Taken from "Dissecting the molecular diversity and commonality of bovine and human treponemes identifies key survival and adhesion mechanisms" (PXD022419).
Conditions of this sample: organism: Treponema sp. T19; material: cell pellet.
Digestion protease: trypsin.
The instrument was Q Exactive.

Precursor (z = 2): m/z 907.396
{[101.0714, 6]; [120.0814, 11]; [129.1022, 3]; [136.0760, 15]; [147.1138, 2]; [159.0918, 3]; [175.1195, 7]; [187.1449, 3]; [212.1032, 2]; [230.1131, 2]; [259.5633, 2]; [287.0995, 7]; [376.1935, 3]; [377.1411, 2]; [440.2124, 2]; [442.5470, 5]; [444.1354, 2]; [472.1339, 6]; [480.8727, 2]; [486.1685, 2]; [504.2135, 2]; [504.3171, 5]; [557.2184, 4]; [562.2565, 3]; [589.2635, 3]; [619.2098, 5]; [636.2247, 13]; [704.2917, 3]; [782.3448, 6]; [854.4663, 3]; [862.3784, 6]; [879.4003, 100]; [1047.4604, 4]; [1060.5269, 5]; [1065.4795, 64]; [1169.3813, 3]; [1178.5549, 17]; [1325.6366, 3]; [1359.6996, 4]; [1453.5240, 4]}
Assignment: DSDGNFIWPGYGENSR
Confidence in the match: 0.99
Modifications: none; Molecular formula: C79H108N22O28; Monoisotopic mass: 1812.7703 Da; Bonds covered: 8 of 15; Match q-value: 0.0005; Protein match: Phosphoenolpyruvate carboxykinase [GTP] (pckG, A0AA87NJW4); Location: 504-519; Neutral mass: 1812.777 Da
Peak annotations: y8 879.4003 | y9 1065.4795 | y10 1178.5549 | immonium Y 136.0760 | b6 636.2247 | immonium F 120.0814 | internal DGN 287.0995 | y1 175.1195 | y8-NH3 862.3784 | y7 782.3448 | b5-NH3 472.1339 | b6-NH3 619.2098 | y9-H2O 1047.4604 | y11 1325.6366 | y5 562.2565 | immonium W 159.0918 | y3 376.1935 | internal PGYGE 504.2135